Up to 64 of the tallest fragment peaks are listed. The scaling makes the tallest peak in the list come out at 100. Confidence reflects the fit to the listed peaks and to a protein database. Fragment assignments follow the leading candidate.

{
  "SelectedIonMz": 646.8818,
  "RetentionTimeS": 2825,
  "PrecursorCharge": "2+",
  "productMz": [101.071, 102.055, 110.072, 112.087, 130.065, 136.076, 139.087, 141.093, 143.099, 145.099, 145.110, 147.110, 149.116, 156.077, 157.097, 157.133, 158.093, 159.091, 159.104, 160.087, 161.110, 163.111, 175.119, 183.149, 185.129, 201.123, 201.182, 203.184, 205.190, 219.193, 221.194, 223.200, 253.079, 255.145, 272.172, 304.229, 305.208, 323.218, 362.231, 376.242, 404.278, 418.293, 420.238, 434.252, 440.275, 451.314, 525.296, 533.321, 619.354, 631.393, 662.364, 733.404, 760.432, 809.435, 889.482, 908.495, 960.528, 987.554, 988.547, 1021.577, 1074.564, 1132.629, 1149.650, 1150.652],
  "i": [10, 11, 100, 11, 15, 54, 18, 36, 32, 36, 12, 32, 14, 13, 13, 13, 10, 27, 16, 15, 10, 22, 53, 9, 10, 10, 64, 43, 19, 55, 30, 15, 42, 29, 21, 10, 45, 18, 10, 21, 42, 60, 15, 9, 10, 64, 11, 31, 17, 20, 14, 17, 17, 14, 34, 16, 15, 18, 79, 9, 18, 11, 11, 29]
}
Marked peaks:
175.119,y1 +R
272.172,y2 +P
631.393,y5 +FVL
760.432,y6 +E
889.482,y7 +E
404.278,b1 +(+304.21)-V
533.321,b2 +E
662.364,b3 +E
809.435,b4 +F
908.495,b5 +V
1021.577,b6 +L
158.093,y1-NH3
255.145,y2-NH3
102.055,immonium E
112.087,immonium R-NH3
Peptide matches:
1. (+304.21)-VEEFVLPR (confident, 99%)
Modified residues: an iTRAQ 8-plex tag on the N-terminus
Elemental formula: C53[13C]7H97N14[15N]O16
Calculated mass: 1291.7443 Da
Precursor error: +3.7 ppm
Explained intensity: 21%
Bond coverage: 7 of 7
From protein: Alpha-2-macroglobulin (C7M84_021346, A0A423S9R2)
Location: 146-153
Precursor neutral mass: 1291.749 Da

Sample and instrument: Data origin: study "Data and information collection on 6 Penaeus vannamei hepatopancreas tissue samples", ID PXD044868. Organism: Penaeus vannamei. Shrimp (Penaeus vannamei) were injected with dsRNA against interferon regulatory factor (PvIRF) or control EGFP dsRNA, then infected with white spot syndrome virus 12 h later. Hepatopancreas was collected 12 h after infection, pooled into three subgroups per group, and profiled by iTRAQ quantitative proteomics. Experimental condition: material: hepatopancreas; treatment: white spot syndrome virus infection; time: 12 h post infection. The proteins had been digested by trypsin. Spectra from Q Exactive HF.